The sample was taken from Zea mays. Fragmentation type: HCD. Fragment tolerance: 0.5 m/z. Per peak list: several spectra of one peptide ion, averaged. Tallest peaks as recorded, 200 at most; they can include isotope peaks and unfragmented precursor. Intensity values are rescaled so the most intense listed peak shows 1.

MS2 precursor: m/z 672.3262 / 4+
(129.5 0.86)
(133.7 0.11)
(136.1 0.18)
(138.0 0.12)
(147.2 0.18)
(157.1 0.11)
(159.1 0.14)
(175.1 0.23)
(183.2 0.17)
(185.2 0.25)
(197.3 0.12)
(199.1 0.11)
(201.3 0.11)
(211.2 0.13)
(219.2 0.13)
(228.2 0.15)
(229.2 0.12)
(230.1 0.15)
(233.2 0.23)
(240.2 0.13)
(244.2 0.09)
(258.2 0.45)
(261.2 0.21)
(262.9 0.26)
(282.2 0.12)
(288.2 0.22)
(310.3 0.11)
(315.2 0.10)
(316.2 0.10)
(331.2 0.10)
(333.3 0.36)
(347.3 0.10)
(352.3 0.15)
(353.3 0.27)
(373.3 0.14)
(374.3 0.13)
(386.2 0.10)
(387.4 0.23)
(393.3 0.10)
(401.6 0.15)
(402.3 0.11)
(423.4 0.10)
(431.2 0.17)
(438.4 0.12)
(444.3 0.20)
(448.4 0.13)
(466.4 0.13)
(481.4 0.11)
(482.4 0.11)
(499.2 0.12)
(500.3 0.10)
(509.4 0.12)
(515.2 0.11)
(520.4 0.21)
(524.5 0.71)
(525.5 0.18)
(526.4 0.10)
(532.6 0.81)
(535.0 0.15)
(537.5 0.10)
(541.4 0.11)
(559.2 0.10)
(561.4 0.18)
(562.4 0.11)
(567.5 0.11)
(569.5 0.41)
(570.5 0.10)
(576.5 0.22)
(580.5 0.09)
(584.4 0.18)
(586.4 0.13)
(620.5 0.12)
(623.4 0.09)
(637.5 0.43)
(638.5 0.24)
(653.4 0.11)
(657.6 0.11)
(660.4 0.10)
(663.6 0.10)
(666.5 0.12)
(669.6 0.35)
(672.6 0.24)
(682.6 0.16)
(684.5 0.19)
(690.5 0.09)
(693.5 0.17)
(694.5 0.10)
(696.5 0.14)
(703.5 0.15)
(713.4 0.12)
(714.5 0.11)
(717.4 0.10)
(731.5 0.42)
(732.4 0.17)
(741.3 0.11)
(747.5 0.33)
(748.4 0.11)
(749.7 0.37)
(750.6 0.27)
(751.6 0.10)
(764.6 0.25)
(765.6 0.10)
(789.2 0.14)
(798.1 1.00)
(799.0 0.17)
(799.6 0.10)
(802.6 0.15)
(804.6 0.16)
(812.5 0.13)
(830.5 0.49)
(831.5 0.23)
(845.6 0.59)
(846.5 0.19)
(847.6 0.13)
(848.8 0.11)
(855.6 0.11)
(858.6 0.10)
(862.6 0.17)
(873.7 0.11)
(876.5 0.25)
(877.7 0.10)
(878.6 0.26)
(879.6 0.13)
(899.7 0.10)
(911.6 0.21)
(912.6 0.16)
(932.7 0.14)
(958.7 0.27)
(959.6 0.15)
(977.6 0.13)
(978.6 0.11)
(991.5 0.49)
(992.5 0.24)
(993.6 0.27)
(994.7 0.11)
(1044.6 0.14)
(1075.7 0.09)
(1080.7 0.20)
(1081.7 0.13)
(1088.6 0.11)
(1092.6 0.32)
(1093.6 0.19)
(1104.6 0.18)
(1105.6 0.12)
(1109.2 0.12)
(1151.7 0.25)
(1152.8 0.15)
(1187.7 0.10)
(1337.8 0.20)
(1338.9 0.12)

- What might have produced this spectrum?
    GQGHGFFVFDPC[Carbamidomethyl]GEASDQLIHVIR: 0.99

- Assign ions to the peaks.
  175.1 y1 +R | 288.2 y2 +I | 387.4 y3 +V | 524.5 y4 +H | 637.5 y5 +I | 750.6 y6 +L | 878.6 y7 +Q | 993.6 y8 +D | 1080.7 y9 +S | 1151.7 y10 +A | 1337.8 y12 +GE | 669.6 y12^2 | 749.7 y13^2 +C[Carbamidomethyl] | 798.1 y14^2 +P | 532.6 y14^3 | 855.6 y15^2 +D | 584.4 b6 | 731.5 b7 +F | 830.5 b8 +V | 977.6 b9 +F | 1092.6 b10 +D | 713.4 b7-H2O | 525.5 y4 M+1 | 732.4 b7 M+1 | 751.6 y6 M+1 | 831.5 b8 M+1 | 879.6 y7 M+1 | 994.7 y8 M+1 | 1081.7 y9 M+1 | 1093.6 b10 M+1 | 1152.8 y10 M+1 | 1338.9 y12 M+1

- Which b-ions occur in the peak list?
  b6, b7, b8, b9 and b10.

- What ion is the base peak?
  The ion observed at m/z 798.1 is y14^2. It represents the last 14 residues (PCGEASDQLIHVIR), charge 2+.

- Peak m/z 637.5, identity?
  At m/z 637.5: y5, corresponding to the last 5 residues (IHVIR), charge 1+.